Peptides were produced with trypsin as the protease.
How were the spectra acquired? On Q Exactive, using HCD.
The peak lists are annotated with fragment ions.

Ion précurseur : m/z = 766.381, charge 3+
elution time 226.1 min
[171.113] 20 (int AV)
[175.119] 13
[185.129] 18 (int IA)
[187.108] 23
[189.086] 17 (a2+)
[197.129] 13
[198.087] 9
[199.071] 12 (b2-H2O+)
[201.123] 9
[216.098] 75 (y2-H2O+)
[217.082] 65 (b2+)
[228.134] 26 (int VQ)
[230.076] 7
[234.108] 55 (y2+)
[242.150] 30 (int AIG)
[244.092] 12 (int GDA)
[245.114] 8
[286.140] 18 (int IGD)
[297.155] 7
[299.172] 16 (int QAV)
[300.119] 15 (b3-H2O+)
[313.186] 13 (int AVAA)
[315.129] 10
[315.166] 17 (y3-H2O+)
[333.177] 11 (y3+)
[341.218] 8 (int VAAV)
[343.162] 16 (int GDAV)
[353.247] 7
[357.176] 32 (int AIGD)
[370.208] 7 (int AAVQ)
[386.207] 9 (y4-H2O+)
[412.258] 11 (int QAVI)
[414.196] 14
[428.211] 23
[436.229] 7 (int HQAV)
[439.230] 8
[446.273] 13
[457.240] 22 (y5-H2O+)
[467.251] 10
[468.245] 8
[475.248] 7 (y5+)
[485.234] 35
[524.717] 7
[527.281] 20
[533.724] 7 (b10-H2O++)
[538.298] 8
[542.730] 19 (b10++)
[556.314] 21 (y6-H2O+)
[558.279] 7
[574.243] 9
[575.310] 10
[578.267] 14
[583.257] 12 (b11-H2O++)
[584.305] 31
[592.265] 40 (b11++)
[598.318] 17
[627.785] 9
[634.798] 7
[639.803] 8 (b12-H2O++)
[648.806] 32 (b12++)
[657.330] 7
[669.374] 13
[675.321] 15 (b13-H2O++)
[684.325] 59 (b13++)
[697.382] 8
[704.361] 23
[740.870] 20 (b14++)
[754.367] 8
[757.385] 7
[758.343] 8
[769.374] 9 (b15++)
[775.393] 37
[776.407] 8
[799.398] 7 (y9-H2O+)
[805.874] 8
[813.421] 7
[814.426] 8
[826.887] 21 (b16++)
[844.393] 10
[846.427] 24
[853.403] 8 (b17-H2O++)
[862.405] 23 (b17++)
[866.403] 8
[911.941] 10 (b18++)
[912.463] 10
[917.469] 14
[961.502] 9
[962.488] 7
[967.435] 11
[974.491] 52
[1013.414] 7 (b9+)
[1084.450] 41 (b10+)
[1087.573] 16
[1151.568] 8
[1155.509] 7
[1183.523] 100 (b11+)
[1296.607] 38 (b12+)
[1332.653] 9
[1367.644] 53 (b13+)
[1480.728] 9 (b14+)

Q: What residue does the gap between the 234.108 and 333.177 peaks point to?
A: The match is valine (V): gap 99.069, residue mass 99.068.

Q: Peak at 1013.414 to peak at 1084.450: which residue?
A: The spacing of 71.036 matches alanine (A), whose residue mass is 71.037.

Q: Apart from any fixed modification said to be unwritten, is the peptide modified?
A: No.

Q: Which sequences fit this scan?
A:
1. DTTSDDIHQAVIAIGDAVAAVQS (confident, 99%)

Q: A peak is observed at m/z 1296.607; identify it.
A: m/z 1296.607 is b12+: the first 12 residues (DTTSDDIHQAVI), charge 1+.

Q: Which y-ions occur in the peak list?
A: y2, y3 and y5.

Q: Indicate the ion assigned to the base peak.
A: For m/z 1183.523, the assignment is b11+: the first 11 residues (DTTSDDIHQAV), charge 1+.

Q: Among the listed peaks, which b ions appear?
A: b2, b9, b10, b11, b12, b13, b14, b15, b16, b17 and b18.